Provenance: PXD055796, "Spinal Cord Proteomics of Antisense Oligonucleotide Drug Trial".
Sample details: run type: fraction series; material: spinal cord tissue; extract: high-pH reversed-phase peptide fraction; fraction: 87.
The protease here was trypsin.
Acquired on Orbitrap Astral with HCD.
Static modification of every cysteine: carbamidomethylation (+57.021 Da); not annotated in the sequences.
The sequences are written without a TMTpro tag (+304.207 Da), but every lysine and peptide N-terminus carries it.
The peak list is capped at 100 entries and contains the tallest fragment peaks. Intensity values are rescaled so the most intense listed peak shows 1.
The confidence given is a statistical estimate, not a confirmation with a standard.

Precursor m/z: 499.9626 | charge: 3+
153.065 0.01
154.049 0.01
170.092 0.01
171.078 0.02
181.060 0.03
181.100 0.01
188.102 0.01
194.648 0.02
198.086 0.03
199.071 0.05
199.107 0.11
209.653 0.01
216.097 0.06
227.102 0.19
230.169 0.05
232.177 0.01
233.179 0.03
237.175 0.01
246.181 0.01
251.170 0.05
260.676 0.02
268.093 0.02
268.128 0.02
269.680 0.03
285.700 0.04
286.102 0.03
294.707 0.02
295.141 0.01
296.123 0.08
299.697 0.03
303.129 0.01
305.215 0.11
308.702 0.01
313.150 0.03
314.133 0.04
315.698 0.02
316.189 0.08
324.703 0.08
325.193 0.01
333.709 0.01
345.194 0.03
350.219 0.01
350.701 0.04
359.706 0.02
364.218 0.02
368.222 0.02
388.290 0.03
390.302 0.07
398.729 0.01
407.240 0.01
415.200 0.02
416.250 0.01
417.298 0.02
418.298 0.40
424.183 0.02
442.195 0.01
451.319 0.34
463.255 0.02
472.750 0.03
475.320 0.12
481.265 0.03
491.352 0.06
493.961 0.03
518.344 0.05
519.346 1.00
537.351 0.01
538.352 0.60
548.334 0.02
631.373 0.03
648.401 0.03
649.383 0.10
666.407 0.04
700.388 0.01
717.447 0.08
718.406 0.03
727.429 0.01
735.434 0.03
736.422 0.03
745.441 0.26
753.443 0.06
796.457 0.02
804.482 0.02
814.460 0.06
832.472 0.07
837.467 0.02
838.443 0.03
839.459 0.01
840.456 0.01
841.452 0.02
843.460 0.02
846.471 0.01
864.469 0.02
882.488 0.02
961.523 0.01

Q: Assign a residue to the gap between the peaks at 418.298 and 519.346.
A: The step is 101.048; threonine (T) has residue mass 101.048 and matches it.

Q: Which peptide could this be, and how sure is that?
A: LTPESQSK
Match confidence: very high

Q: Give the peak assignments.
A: internal-SQ-CO = 188.102, internal-SQ-H2O = 198.086, internal-TP = 199.107, internal-SQ = 216.097, internal-PE = 227.102, y2-H2O++ = 260.676, y2++ = 269.680, internal-PES-H2O = 296.123, internal-SQS = 303.129, cleaved tag = 305.215, internal-PES = 314.133, y3-H2O++ = 324.703, y3-NH3++ = 325.193, y3++ = 333.709, y4-H2O++ = 368.222, a1 = 390.302, b1 = 418.298, internal-PESQ = 442.195, y1 = 451.319, y6-H2O++ = 481.265, a2 = 491.352, p-H2O+++ = 493.961, b2 = 519.346, y2 = 538.352, y3-H2O = 648.401, y3-NH3 = 649.383, y3 = 666.407, a4 = 717.447, b4-H2O = 727.429, y4-H2O = 735.434, y4-NH3 = 736.422, b4 = 745.441, y4 = 753.443, a5 = 804.482, b5-H2O = 814.460, b5 = 832.472, y5-H2O = 864.469, y5 = 882.488, y6-H2O = 961.523